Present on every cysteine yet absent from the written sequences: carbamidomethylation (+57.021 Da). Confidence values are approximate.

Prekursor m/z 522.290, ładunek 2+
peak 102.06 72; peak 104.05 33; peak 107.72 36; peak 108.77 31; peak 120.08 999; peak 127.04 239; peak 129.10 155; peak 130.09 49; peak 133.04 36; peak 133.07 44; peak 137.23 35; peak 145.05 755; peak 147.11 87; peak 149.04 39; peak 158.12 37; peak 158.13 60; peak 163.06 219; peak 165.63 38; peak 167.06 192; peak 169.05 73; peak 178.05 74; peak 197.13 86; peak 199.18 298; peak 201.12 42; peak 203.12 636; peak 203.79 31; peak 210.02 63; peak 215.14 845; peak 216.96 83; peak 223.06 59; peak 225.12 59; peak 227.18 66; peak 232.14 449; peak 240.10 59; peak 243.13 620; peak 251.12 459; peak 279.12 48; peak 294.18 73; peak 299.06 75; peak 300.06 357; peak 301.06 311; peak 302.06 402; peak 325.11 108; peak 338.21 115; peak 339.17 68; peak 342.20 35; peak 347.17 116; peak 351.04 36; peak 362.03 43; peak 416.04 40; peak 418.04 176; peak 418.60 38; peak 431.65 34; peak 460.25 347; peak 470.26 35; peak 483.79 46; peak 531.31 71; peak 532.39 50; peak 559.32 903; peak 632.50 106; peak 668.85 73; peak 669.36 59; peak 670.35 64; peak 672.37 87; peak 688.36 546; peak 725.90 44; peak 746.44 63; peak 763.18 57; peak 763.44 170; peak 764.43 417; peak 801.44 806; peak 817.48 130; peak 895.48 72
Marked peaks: 232.14: y(2), 347.17: y(3), 460.25: y(4), 559.32: y(5), 688.36: y(6), 801.44: y(7), 243.13: b(2), 670.35: y(6)-H2O, 225.12: b(2)-H2O, 338.21: b(3)-H2O, 102.06: a(1), 215.14: a(2), 342.20: internal-LEV
Top hit: EILEVLDGR
Posterior probability: 99%
Modifications: none; Chemical formula: C45H78N12O16; Matched intensity: 37%; Bond coverage: 6 of 8; Source protein: Coiled-coil and C2 domain-containing protein 1A (CC2D1A, Q6P1N0); Residues: 769-777; Species: Homo sapiens; Precursor neutral mass: 1042.565 Da; Order not fixed by the main ion series: E1-I2, G8-R9

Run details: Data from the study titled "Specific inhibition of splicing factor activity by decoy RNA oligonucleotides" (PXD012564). Sample source (organism): Homo sapiens. Experimental condition: strain: HEK293; material: nuclear extract; extract: biotinylated RNA oligonucleotide pull-down. Proteins were digested with trypsin. Measured on Q Exactive. Fragments with a clear isotope pattern were recalculated as singly charged ions.